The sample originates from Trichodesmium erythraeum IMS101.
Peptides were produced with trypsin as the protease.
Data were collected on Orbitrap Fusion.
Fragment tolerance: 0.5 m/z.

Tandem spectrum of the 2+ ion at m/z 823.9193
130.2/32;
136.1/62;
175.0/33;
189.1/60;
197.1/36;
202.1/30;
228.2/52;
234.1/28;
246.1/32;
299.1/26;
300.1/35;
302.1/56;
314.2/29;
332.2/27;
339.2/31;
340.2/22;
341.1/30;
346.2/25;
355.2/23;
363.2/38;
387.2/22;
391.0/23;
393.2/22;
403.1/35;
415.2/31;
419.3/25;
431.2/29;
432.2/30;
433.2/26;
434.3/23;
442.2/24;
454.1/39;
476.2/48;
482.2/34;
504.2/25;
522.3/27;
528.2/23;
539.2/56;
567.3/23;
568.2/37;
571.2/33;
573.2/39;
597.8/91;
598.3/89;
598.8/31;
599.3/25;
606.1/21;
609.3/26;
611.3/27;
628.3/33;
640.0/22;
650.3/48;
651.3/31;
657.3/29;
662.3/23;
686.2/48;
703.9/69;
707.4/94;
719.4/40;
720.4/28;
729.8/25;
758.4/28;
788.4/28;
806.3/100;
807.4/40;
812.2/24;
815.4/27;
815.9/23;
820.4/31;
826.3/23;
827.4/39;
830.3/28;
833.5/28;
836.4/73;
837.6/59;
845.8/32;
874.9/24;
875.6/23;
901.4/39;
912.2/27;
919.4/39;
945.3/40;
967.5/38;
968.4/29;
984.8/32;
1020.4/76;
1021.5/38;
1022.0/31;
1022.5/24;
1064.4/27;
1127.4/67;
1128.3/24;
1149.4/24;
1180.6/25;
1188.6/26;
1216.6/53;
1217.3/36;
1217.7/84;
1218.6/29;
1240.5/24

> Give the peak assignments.
y2 +SK: 234.1
y3 +E: 363.2
y4 +L: 476.2
y6 +GE: 662.3
y7 +G: 719.4
y8 +S: 806.3
y9 +I: 919.4
y10 +T: 1020.4
y12 +PV: 1216.6
y14²⁺ +IE: 729.8
y15²⁺ +G: 758.4
b2 +MG: 189.1
b3 +I: 302.1
b4 +E: 431.2
b5 +P: 528.2
y3-NH3: 346.2
b6-H2O: 609.3
b10-H2O: 967.5
y8 13C: 807.4
b10-H2O 13C: 968.4
y10 13C: 1021.5

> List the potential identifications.
MGIEPVTISGGELESK
Assignment confidence: firm
Other contenders: none in contention

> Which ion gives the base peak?
At m/z 806.3 the ion is y8, which denotes the last 8 residues (SGGELESK), charge 1+.

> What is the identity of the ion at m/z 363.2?
The peak at m/z 363.2 comes from y3, that is, the last 3 residues (ESK), charge 1+.

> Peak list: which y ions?
y2, y3, y4, y6, y7, y8, y9, y10, y12, y14 and y15.

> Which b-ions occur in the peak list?
b2, b3, b4 and b5.